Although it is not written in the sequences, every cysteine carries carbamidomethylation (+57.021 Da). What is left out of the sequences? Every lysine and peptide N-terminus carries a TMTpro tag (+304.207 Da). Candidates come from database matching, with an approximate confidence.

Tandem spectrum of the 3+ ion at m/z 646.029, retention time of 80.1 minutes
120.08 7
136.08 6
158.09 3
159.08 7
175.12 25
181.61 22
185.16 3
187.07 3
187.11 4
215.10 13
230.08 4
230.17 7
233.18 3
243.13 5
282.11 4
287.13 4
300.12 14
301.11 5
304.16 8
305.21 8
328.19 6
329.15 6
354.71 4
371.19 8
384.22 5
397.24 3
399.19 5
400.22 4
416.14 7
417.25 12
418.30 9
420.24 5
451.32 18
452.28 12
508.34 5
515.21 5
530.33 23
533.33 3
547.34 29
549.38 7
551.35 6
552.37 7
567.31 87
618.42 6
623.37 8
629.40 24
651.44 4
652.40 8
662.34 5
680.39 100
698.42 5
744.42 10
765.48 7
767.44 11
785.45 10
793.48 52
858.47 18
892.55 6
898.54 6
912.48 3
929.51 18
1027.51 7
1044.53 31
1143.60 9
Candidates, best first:
  FDLLVDANDVILER 0.99
PTMs: only the fixed ones
Chemical formula: C81[13C]7H143N19[15N]2O27
From protein: Exosome complex component 10 (EXOSC10, Q01780)
Species: Homo sapiens
Precursor neutral mass: 1935.065 Da
Order taken from the database: none
Peak identities: imm F at 120.08, y1-NH3+ at 158.09, internal DA-CO at 159.08, y1+ at 175.12, internal DA at 187.07, internal VD-CO at 187.11, internal VD at 215.10, internal ND at 230.08, internal LE at 243.13, y2-NH3+ at 287.13, internal DAN at 301.11, y2+ at 304.16, whole tag at 305.21, internal LVD at 328.19, internal NDV at 329.15, y3-NH3+ at 400.22, internal DAND at 416.14, y3+ at 417.25, b1+ at 452.28, y4+ at 530.33, b2+ at 567.31, y5+ at 629.40, a3+ at 652.40, b3+ at 680.39, y6+ at 744.42, a4+ at 765.48, b4+ at 793.48, y7+ at 858.47, b5+ at 892.55, y8-NH3+ at 912.48, y8+ at 929.51, y9-NH3+ at 1027.51, y9+ at 1044.53, y10+ at 1143.60

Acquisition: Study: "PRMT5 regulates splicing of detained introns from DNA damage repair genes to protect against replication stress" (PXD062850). Derived from Homo sapiens. Sample conditions: material: Merkel cell carcinoma cells. The proteins underwent trypsin digestion. Run on Orbitrap Eclipse, fragmented with HCD.